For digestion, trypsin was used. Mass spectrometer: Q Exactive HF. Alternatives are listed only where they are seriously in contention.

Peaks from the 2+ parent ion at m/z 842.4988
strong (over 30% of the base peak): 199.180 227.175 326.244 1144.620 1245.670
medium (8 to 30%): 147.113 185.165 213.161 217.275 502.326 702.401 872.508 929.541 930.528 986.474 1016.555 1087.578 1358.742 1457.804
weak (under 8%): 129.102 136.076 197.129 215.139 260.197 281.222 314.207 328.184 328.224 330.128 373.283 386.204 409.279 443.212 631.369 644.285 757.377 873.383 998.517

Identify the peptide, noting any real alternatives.
IIVITGASGGLAEEIIK
Probability: 99%
Other candidates: none in contention

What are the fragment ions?
* 129.102 = y1-H2O
* 147.113 = y1
* 185.165 = int. IV-CO
* 197.129 = int. IT-H2O
* 199.180 = a2
* 213.161 = int. IV
* 215.139 = int. IT
* 227.175 = b2
* 260.197 = y2
* 314.207 = int. VIT
* 326.244 = b3
* 330.128 = int. AEE
* 373.283 = y3
* 443.212 = int. LAEE
* 502.326 = y4
* 631.369 = y5
* 702.401 = y6
* 872.508 = y8
* 929.541 = y9
* 1016.555 = y10
* 1087.578 = y11
* 1144.620 = y12
* 1245.670 = y13
* 1358.742 = y14
* 1457.804 = y15

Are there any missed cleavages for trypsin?
There are none.

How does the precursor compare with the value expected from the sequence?
m/z (calc) = 842.4982; error = +0.7 ppm.

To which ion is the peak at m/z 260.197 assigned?
What appears at m/z 260.197 is y2, namely the last 2 residues (IK), charge 1+.